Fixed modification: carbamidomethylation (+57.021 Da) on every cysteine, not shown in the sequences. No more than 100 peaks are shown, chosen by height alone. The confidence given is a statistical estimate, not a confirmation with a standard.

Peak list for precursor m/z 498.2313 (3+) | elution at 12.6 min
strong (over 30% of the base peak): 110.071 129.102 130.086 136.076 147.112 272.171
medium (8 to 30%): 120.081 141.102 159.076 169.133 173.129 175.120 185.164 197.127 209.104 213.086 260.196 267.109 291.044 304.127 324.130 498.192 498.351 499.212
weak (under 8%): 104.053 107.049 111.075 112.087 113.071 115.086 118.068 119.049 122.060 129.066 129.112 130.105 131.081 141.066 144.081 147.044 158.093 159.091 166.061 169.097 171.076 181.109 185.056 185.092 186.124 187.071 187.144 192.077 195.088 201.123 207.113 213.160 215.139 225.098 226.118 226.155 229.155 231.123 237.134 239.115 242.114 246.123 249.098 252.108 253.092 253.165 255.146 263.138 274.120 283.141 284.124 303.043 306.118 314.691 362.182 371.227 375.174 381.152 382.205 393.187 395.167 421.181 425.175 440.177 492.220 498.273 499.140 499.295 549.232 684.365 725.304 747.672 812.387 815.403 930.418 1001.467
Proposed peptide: APDAHADMGTHEIK (confidence 0.99)
Mods: none | Elemental formula: C62H97N19O22S | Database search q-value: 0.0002 | Protein's organism: Saccharomyces cerevisiae | Neutral mass: 1491.672 Da
Peak annotations:
ion	m/z
y1	147.11
y2	260.20
y6	684.37
y7	815.40
y8	930.42
y9	1001.47
b2	169.10
b3	284.12
b5	492.22
y1-H2O	129.10
y1-NH3	130.09
y3-H2O	371.23
a2	141.10
DAH internal	324.13
DAHA internal	395.17
PDAH internal	421.18
GTHE internal	425.18
imm(M)	104.05
imm(H)	110.07
imm(H) isotope	111.08
y1-H2O isotope	130.11

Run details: Species sampled: Saccharomyces cerevisiae. Conditions of this sample: strain: BY4741; material: anti-HA immunoprecipitate of cell lysate; genotype: rub1 deletion expressing HA-tagged P. falciparum NEDD8; treatment: anti-HA immunoprecipitation; medium: YPD; extract: in-gel tryptic digest. Enzyme: trypsin. Instrument: Q Exactive HF, HCD.